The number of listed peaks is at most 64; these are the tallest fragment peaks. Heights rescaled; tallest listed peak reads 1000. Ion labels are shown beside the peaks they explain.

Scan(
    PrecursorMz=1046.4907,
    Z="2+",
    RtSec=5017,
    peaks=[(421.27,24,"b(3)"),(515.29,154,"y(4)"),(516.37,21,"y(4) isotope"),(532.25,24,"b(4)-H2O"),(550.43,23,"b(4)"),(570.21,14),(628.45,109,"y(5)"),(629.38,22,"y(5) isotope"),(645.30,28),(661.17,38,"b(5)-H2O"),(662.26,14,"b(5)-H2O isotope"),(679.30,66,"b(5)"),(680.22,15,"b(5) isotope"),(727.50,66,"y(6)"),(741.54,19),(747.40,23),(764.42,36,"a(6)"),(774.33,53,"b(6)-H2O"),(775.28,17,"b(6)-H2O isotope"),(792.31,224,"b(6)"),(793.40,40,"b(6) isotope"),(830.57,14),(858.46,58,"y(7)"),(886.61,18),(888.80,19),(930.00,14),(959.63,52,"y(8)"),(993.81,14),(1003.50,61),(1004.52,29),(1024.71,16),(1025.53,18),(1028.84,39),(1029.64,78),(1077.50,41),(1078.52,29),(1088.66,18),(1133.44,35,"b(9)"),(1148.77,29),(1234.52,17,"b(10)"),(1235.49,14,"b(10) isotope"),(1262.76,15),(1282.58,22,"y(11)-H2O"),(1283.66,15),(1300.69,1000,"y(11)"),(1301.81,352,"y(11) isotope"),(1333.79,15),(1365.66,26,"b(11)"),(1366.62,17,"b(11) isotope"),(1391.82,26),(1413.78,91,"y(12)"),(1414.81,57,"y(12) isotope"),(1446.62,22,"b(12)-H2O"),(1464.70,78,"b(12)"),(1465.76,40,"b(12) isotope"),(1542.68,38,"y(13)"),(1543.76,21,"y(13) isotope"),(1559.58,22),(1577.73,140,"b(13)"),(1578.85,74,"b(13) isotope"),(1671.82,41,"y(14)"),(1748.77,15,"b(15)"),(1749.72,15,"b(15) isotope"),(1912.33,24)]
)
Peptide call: C[+57.0215]FIEEIPDETMVIGNYR[+6.0201] (confident, 99%)
Modifications: carbamidomethylation on C1 and a heavy SILAC label on R17 | Chemical formula: C85[13C]6H140N22O30S2 | Calculated monoisotopic mass: 2090.9748 Da | Explained intensity: 83% | Bonds covered: 10 of 16 | Precursor neutral mass: 2090.967 Da | Residues the ladder does not order: C1-I3, P7-E9, G14-N15, Y16-R17

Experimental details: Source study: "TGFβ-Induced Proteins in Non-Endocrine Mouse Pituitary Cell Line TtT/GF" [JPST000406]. Species of origin: Mus musculus. Conditions of this sample: strain: TtT/GF; material: cultured cells; silac mix: vehicle (light) and TGFβ (heavy); fraction: fraction 2. The proteins underwent trypsin digestion. Instrument: LTQ Orbitrap. Expect fragment mass errors of up to 0.5 m/z.